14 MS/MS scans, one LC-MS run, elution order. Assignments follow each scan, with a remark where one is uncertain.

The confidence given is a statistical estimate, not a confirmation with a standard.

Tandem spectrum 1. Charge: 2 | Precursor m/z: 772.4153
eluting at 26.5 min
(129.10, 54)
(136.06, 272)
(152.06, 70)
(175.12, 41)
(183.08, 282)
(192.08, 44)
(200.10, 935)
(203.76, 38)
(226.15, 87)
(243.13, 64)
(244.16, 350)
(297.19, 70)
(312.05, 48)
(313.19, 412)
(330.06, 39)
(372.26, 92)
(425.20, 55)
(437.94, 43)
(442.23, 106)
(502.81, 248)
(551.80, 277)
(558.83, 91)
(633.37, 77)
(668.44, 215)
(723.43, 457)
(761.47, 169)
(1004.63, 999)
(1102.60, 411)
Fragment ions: y2 +PK = 244.16; y3 +K = 372.26; y6 +PAK = 668.44; y10 = 1102.60; y10^2 = 551.80; b2 +AQ = 200.10; b3 +L = 313.19; b4 +E = 442.23; y1-H2O = 129.10; y2-H2O = 226.15; y10-H3PO4 = 1004.63; y10-H3PO4^2 = 502.81; b2-NH3 = 183.08; b4-NH3 = 425.20; precursor-H3PO4^2 = 723.43; int. LE = 243.13; int. PAK = 297.19
What it could be:
- AQLEPVAS[+79.9663]PAKKPK (confidence 0.90)
Matched intensity: 85%
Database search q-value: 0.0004

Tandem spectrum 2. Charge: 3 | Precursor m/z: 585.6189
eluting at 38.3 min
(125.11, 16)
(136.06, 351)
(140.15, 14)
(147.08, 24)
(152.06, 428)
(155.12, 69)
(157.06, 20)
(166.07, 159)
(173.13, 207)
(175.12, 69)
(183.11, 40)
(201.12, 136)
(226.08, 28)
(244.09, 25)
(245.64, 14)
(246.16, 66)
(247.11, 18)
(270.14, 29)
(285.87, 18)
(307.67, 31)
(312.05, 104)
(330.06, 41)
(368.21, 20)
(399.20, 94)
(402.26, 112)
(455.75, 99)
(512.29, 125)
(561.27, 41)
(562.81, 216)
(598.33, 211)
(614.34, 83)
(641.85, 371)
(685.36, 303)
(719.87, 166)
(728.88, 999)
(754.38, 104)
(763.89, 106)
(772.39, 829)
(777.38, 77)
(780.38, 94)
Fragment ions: y1 +R = 175.12; y2 +A = 246.16; y3 +R = 402.26; y5 +PD = 614.34; y5^2 = 307.67; y9^2 = 561.27; b2 +LS = 201.12; y7-H3PO4^2 = 399.20; y8-H3PO4^2 = 455.75; y9-H3PO4^2 = 512.29; y10-H3PO4^2 = 562.81; y11-H3PO4^2 = 598.33; y12-H3PO4^2 = 641.85; y13-H3PO4^2 = 685.36; y14-H3PO4^2 = 728.88; y15-H3PO4^2 = 772.39; b2-H2O = 183.11; b3-H2O = 270.14; a2 = 173.13
What it could be:
- LSSSSATLLNS[+79.9663]PDRAR (confidence 0.99)
Matched intensity: 68%
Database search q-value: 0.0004

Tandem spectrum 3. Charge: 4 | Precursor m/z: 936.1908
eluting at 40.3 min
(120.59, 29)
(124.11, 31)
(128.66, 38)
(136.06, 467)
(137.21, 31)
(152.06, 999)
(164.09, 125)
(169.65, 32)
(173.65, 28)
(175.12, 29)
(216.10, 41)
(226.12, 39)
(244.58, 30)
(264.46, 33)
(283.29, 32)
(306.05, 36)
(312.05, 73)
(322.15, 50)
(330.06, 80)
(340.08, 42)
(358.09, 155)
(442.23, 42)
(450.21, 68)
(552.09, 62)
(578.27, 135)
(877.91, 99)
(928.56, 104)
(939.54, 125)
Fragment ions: y1 +R = 175.12; y2 +M[+15.9949] = 322.15; y3 +Q = 450.21; y4 +Q = 578.27
What it could be:
- ISQSAPVKQPPPLAPQS[+79.9663]PQGGVM[+15.9949]GGSNSNQQQQM[+15.9949]R (confidence 0.30)
- ISQSAPVKQPPPLAPQSPQGGVM[+15.9949]GGSNS[+79.9663]NQQQQM[+15.9949]R (confidence 0.15)
- ISQSAPVKQPPPLAPQSPQGGVM[+15.9949]GGS[+79.9663]NSNQQQQM[+15.9949]R (confidence 0.10)

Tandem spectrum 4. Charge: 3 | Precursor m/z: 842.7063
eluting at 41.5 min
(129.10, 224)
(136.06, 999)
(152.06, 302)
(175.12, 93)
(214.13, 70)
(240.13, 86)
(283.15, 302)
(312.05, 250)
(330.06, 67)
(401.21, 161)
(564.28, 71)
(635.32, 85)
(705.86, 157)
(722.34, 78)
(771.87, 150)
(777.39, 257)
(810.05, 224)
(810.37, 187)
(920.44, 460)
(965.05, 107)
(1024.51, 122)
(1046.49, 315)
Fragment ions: y1 +R = 175.12; y3 +PE = 401.21; y4 +Y = 564.28; y5 +A = 635.32; y6 +S = 722.34; y8 +PT = 920.44; b2 +RG = 214.13; y10-H3PO4 = 1046.49; y19-H3PO4^2 = 1024.51; b3-H3PO4 = 283.15; precursor-H3PO4^3 = 810.05
What it could be:
- RGS[+79.9663]PTTGFIEQKGS[+79.9663]PTSAYPER (confidence 0.85)
Matched intensity: 42%

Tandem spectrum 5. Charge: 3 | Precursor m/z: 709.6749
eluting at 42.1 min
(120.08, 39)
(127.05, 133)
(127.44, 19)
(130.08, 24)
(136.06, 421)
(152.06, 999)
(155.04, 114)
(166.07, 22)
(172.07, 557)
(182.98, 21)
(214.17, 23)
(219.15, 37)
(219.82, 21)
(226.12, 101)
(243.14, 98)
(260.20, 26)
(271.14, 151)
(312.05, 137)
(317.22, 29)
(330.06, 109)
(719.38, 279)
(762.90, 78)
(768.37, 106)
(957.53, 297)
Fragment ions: y2 +LK = 260.20; y3 +G = 317.22; y9 = 957.53; y15^2 = 768.37; b2 +GN = 172.07; b3 +V = 271.14; y1-NH3 = 130.08; y15-H3PO4^2 = 719.38; y16-H3PO4^2 = 762.90; b2-NH3 = 155.04; a3 = 243.14; imm F = 120.08
What it could be:
- GNVFSSPTAAGT[+79.9663]PNKETAGLK (confidence 0.65)
- GNVFSSPT[+79.9663]AAGTPNKETAGLK (confidence 0.20)

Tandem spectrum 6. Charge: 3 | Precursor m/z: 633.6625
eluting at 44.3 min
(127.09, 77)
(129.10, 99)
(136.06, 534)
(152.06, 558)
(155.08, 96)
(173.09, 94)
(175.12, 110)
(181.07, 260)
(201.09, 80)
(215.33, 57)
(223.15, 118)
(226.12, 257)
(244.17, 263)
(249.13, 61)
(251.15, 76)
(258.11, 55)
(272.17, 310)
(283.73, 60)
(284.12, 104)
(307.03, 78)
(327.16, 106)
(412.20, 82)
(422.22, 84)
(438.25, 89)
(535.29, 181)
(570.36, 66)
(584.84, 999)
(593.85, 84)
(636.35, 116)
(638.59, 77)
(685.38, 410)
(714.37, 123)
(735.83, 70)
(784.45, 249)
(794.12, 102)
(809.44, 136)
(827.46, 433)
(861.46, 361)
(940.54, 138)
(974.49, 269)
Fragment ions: y1 +R = 175.12; y2 +P = 272.17; b8 = 714.37; b9 +L = 827.46; b10 +L = 940.54; y4-H3PO4 = 438.25; y6-H3PO4 = 636.35; y8-H3PO4 = 861.46; b9-H2O = 809.44; int. AEG = 258.11; int. PQT = 327.16
What it could be:
- KSVAAEGALLPQTPPS[+79.9663]PR (confidence 0.75)
- KSVAAEGALLPQT[+79.9663]PPSPR (confidence 0.10)

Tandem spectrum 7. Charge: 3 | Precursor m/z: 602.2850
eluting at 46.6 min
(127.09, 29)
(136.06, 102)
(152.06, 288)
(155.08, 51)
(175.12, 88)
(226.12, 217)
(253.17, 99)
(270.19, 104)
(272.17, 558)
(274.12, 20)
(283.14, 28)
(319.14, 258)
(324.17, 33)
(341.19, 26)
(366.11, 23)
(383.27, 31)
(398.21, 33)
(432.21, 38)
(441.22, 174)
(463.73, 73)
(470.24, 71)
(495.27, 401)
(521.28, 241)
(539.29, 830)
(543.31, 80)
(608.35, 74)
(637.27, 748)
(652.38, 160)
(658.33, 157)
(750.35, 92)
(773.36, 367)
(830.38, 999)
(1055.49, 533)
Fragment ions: y1 +R = 175.12; y2 +P = 272.17; y5 +PTS[+79.9663] = 637.27; y5^2 = 319.14; y6 +L = 750.35; b2 +LR = 270.19; b3 +L = 383.27; b4 +C[+57.0215] = 543.31; b5 +D = 658.33; b6 +D = 773.36; b7 +G = 830.38; b9 +PQ = 1055.49; y3-H3PO4 = 341.19; y5-H3PO4 = 539.29; y6-H3PO4 = 652.38; b2-NH3 = 253.17; b2-NH3^2 = 127.09; int. GP = 155.08; int. PQ = 226.12; int. LC[+57.0215] = 274.12; int. GPQ = 283.14; int. PTS[+79.9663] = 366.11
What it could be:
- LRLC[+57.0215]DDGPQLPTS[+79.9663]PR (confidence 0.95)
Matched intensity: 78%

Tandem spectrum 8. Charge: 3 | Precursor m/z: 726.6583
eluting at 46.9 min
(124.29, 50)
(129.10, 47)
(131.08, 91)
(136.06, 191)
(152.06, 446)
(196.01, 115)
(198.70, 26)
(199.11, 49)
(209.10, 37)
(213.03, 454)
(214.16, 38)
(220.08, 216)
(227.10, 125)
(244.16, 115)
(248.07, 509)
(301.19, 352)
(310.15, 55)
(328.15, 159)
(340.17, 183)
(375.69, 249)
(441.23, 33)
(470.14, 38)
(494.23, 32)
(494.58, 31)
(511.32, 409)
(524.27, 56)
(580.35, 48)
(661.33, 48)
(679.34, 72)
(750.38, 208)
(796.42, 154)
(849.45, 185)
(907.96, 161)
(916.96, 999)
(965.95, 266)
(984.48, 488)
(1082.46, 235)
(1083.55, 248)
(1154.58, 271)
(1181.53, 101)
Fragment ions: y2 +PK = 244.16; y3 +G = 301.19; y5 +PI = 511.32; y10 = 1082.46; y11 +V = 1181.53; y18^2 = 965.95; b2 +SC[+57.0215] = 248.07; y1-H2O = 129.10; y8-H3PO4 = 796.42; y10-H3PO4 = 984.48; y11-H3PO4 = 1083.55; y12-H3PO4 = 1154.58; y18-H3PO4^2 = 916.96; a2 = 220.08; int. PE-CO = 199.11; int. HA = 209.10; int. PE = 227.10; int. PET = 328.15; int. PETL = 441.23; int. PETLTH = 679.34
What it could be:
- SC[+57.0215]PETLTHAVGMSES[+79.9663]PIGPK (confidence 0.80)
- SC[+57.0215]PETLTHAVGMS[+79.9663]ESPIGPK (confidence 0.10)

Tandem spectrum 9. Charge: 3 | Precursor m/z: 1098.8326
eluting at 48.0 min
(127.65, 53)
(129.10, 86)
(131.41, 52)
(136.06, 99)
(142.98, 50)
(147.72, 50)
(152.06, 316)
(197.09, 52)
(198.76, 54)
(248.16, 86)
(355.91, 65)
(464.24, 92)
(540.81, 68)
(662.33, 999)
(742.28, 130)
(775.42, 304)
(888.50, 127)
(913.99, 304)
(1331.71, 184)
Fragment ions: y2 +TK = 248.16; y4 +SE = 464.24; y6 +PT = 662.33; y7 +L = 775.42; y8 +I = 888.50; y12 = 1331.71; y17^2 = 913.99; b6 = 742.28; y1-H2O = 129.10
What it could be:
- EMEHNTVC[+57.0215]AAGTS[+79.9663]PVGEIGEEKILPTSETK (confidence 0.80)
- EMEHNTVC[+57.0215]AAGT[+79.9663]SPVGEIGEEKILPTSETK (confidence 0.10)

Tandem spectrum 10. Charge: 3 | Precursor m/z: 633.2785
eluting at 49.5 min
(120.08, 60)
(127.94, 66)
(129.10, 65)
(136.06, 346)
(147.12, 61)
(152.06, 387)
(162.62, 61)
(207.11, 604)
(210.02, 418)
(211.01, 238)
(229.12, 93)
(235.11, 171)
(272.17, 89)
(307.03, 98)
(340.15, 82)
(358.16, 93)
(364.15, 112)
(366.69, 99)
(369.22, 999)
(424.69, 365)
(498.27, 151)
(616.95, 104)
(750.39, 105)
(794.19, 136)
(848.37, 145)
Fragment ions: y2 +PR = 272.17; y3 +P = 369.22; y7 = 848.37; y7^2 = 424.69; b2 +SF = 235.11; b3 +E = 364.15; y7-H3PO4 = 750.39; a2 = 207.11; int. EV = 229.12; imm F = 120.08
What it could be:
- SFEVEEVETPNST[+79.9663]PPR (confidence 0.65)
- SFEVEEVETPNS[+79.9663]TPPR (confidence 0.20)

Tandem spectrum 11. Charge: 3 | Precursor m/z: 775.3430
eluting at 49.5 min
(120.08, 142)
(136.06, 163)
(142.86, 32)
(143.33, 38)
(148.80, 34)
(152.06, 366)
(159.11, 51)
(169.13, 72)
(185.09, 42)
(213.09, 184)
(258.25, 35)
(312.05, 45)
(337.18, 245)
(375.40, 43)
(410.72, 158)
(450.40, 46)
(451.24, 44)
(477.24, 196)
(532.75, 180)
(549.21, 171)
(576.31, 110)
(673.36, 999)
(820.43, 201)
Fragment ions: y4 = 477.24; y5 +V = 576.31; y6 +P = 673.36; y6^2 = 337.18; y7 +F = 820.43; y7^2 = 410.72; int. PD-CO = 185.09; int. PD = 213.09; imm F = 120.08
What it could be:
- GAPDPRVDDDS[+79.9663]LGEFPVTNSR (confidence 0.60)

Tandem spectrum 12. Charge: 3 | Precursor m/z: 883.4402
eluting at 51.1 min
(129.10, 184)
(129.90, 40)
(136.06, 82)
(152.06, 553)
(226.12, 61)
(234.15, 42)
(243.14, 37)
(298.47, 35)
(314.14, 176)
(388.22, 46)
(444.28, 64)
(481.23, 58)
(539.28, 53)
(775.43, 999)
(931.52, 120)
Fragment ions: y7 = 775.43; y7^2 = 388.22; y9 +GV = 931.52; b3 +ANQ = 314.14; y1-H2O = 129.10; int. PQ = 226.12; int. KN = 243.14
What it could be:
- ANQIS[+79.9663]PSNSSLKNPQAGVPPFSSLK (confidence 0.40)
- ANQISPS[+79.9663]NSSLKNPQAGVPPFSSLK (confidence 0.05)
- ANQISPSNSS[+79.9663]LKNPQAGVPPFSSLK (confidence 0.05)
- ANQISPSNS[+79.9663]SLKNPQAGVPPFSSLK (confidence 0.05)

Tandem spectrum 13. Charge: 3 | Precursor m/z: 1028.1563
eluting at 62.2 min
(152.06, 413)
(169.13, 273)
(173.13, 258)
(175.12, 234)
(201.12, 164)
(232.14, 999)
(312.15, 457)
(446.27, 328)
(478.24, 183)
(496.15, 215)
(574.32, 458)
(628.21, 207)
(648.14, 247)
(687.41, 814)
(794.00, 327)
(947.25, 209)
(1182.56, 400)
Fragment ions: y1 +R = 175.12; y2 +G = 232.14; y4 +TL = 446.27; y5 +Q = 574.32; y6 +I = 687.41; b2 +TV = 201.12; b12 = 1182.56; b3-NH3 = 312.15; a2 = 173.13
What it could be:
- TVQPVAM[+15.9949]GPDGLPVDASSVS[+79.9663]NNYIQTLGR (confidence 0.55)
- TVQPVAM[+15.9949]GPDGLPVDASS[+79.9663]VSNNYIQTLGR (confidence 0.20)
- TVQPVAM[+15.9949]GPDGLPVDAS[+79.9663]SVSNNYIQTLGR (confidence 0.10)

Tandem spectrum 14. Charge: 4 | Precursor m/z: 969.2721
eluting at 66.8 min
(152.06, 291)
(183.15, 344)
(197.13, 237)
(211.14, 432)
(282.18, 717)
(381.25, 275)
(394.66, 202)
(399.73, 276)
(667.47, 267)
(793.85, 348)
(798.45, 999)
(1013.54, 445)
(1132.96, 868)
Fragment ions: y8 = 798.45; y8^2 = 399.73; y10 +NT = 1013.54; b2 +VP = 197.13; b4 +LA = 381.25; int. PLA = 282.18
What it could be:
- VPLAPITDPQQLQLS[+79.9663]PLKGLSLVDKENTPPALSGTR (confidence 0.45)
- VPLAPITDPQQLQLSPLKGLS[+79.9663]LVDKENTPPALSGTR (confidence 0.10)
- VPLAPIT[+79.9663]DPQQLQLSPLKGLSLVDKENTPPALSGTR (confidence 0.05)

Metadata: The sample under study is from Homo sapiens. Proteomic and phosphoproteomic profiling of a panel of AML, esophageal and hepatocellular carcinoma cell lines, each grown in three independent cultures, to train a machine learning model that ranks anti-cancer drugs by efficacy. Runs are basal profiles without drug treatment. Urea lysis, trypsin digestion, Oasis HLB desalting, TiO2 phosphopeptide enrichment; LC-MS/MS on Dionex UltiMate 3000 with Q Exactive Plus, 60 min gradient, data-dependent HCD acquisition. Enzyme used for proteolysis: trypsin. The mass spectrometer was Q Exactive Plus.